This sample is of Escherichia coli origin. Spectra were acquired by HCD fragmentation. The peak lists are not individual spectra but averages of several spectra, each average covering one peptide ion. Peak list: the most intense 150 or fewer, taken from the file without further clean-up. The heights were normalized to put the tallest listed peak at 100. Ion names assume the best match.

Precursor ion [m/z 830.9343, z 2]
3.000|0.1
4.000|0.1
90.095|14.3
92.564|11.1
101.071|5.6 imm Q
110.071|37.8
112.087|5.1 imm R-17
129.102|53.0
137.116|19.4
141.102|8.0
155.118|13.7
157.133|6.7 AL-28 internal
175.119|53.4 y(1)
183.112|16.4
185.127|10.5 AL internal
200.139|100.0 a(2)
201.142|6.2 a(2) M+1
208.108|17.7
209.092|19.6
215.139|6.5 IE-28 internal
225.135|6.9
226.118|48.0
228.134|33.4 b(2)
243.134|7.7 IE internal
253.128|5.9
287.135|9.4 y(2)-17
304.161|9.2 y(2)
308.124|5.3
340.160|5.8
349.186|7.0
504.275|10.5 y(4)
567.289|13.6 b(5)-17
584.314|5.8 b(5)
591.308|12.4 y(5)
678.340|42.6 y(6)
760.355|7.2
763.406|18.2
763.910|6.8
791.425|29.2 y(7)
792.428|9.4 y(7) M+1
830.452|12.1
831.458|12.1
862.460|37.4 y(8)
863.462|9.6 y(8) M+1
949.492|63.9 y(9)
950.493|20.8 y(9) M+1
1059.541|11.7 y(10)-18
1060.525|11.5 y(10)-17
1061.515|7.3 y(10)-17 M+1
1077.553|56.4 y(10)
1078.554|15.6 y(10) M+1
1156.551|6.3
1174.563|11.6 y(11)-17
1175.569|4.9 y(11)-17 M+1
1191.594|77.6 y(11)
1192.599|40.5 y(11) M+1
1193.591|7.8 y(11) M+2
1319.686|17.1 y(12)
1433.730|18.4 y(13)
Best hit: NINKNQSALSSSIER (99%)
Modifications: none | Calculated monoisotopic mass: 1659.8540 Da | Share of listed intensity explained: 69% | Cleavages seen: 12 of 14 | Taxon: Escherichia coli | Order not fixed by the main ion series: N1-I2, S12-I13